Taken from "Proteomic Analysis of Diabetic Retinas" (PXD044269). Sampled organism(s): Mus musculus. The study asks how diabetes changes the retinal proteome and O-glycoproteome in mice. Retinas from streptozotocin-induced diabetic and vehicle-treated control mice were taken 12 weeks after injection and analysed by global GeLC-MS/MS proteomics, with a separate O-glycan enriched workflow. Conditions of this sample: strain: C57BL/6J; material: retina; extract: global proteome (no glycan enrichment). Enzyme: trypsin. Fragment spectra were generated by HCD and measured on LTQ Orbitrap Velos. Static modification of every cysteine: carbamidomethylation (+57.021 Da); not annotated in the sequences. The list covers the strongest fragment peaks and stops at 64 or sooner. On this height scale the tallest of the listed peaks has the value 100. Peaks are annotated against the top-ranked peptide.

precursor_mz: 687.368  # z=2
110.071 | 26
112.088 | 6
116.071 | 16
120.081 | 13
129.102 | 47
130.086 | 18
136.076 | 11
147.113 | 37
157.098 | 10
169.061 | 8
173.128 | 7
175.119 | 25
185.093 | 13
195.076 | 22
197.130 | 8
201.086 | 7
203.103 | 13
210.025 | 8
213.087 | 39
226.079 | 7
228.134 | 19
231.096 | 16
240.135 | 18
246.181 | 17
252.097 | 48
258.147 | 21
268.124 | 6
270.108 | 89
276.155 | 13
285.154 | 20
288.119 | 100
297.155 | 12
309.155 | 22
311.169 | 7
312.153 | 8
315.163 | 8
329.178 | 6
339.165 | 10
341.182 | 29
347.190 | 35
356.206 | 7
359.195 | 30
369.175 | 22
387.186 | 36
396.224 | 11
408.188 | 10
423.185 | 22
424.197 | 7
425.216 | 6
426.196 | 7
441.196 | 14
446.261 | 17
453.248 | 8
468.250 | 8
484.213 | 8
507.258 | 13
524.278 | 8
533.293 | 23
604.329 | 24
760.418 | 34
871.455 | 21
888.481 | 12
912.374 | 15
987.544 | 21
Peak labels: 288.119 [b3] | 270.108 [b3-H2O] | 129.102 [y1-H2O] | 213.087 [b2-H2O] | 147.113 [y1] | 387.186 [b4] | 347.190 [y3] | 760.418 [y8] | 359.195 [a4] | 604.329 [y6] | 533.293 [y5] | 369.175 [b4-H2O] | 987.544 [y10] | 871.455 [y9-NH3] | 258.147 [y2-H2O] | 285.154 [internal VQG] | 228.134 [internal VQ] | 130.086 [y1-NH3] | 446.261 [y4] | 231.096 [b2] | 116.071 [a1] | 203.103 [a2] | 276.155 [y2] | 888.481 [y9] | 157.098 [internal GV] | 468.250 [b5-H2O] | 315.163 [internal GVAS] | 201.086 [internal AE] | 329.178 [y3-H2O]
First choice: [Acetyl]-TSGVVQGVASVAEK
ID confidence: 0.90
Modified residues: acetylation on the N-terminus | Molecular formula: C58H100N16O22 | Calculated monoisotopic mass: 1372.7198 Da | Share of listed intensity explained: 62% | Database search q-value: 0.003 | From protein: Beta-synuclein (Sncb, Q91ZZ3) | Taxon: Mus musculus | Precursor neutral mass: 1372.721 Da